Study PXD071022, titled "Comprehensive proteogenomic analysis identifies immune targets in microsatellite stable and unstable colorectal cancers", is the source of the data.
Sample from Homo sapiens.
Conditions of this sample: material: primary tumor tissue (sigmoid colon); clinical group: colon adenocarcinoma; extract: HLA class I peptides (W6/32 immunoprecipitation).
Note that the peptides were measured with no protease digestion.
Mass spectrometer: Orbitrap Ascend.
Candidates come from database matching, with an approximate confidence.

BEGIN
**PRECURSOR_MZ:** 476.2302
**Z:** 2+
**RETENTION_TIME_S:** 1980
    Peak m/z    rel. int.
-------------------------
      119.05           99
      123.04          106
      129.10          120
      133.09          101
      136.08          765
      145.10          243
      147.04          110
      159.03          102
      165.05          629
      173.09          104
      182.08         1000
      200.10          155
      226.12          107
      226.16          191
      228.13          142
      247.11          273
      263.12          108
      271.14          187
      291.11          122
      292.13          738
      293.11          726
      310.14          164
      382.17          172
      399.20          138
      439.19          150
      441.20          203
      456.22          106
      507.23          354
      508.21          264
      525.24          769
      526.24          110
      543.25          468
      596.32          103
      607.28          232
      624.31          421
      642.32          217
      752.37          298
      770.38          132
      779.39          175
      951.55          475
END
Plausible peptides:
#1 QAAQGSVQY 0.99
Modifications: none
Molecular formula: C40H62N12O15
Monoisotopic mass: 950.4458 Da
Precursor mass error: +0.1 ppm
Intensity explained: 58%
Cleavages seen: 7 of 8
From protein: Schlafen family member 5 (SLFN5, Q08AF3)
Species: Homo sapiens
Neutral mass: 950.446 Da
Peak annotations:
| m/z | ion |
|---|---|
| 136.08 | imm(Y) |
| 182.08 | y1 |
| 200.10 | b2 |
| 228.13 | VQ internal |
| 271.14 | b3 |
| 292.13 | y2-H2O |
| 293.11 | y2-NH3 |
| 310.14 | y2 |
| 382.17 | b4-NH3 |
| 399.20 | b4 |
| 439.19 | b5-NH3 |
| 456.22 | b5 |
| 525.24 | b6-H2O |
| 543.25 | b6 |
| 624.31 | b7-H2O |
| 642.32 | b7 |
| 770.38 | b8 |